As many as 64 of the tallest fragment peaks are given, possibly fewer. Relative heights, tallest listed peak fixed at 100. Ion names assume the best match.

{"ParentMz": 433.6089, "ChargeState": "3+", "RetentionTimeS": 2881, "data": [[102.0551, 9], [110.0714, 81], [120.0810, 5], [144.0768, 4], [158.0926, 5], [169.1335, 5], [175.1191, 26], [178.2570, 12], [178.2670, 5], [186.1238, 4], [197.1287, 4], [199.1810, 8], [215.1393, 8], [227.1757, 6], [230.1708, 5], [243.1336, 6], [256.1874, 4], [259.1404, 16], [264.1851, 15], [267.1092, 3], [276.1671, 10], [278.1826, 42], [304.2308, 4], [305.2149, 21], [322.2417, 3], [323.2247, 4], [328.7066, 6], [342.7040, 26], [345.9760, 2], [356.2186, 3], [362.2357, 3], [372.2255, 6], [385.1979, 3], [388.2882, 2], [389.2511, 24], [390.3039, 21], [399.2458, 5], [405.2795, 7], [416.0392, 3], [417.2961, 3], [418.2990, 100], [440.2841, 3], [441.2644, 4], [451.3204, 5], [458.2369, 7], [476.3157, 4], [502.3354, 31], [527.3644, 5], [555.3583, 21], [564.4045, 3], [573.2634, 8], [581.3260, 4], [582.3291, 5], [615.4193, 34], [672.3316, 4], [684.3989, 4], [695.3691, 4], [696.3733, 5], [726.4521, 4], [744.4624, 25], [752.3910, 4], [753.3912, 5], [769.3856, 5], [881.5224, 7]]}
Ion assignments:
* 175.1191 = y1+
* 276.1671 = y2+
* 389.2511 = y3+
* 502.3354 = y4+
* 615.4193 = y5+
* 744.4624 = y6+
* 881.5224 = y7+
* 441.2644 = y7++
* 418.2990 = b1+
* 555.3583 = b2+
* 278.1826 = b2++
* 684.3989 = b3+
* 342.7040 = b3++
* 399.2458 = b4++
* 158.0926 = y1-NH3+
* 259.1404 = y2-NH3+
* 372.2255 = y3-NH3+
* 186.1238 = y3-H2O++
* 726.4521 = y6-H2O+
* 390.3039 = a1+
* 527.3644 = a2+
* 197.1287 = int IT-H2O
* 199.1810 = int LI-CO
* 215.1393 = int IT
* 227.1757 = int LI
* 243.1336 = int EL
* 267.1092 = int HE
* 356.2186 = int ELI
* 102.0551 = Imm-E
* 110.0714 = Imm-H
* 305.2149 = whole tag
ID: [+304.2071]-LHELIITR (0.99)
Formula: C53[13C]7H104N14[15N]2O15; Precursor error: +0.5 ppm; Backbone bonds with an ion: 7 of 7; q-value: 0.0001; Protein match: Calpain-1 catalytic subunit (Capn1, O35350); Location: 654-661; Neutral mass: 1297.805 Da; Stretches of unproven order: none

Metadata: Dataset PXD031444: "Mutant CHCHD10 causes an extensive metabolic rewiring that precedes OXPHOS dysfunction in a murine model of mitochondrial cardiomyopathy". Taxonomy: Mus musculus. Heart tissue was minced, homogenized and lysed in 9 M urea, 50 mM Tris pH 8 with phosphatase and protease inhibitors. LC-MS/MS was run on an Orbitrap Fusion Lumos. Recorded for this sample: material: heart. The digesting enzyme was trypsin. Instrument used: Orbitrap Fusion Lumos. Fragmentation used: HCD.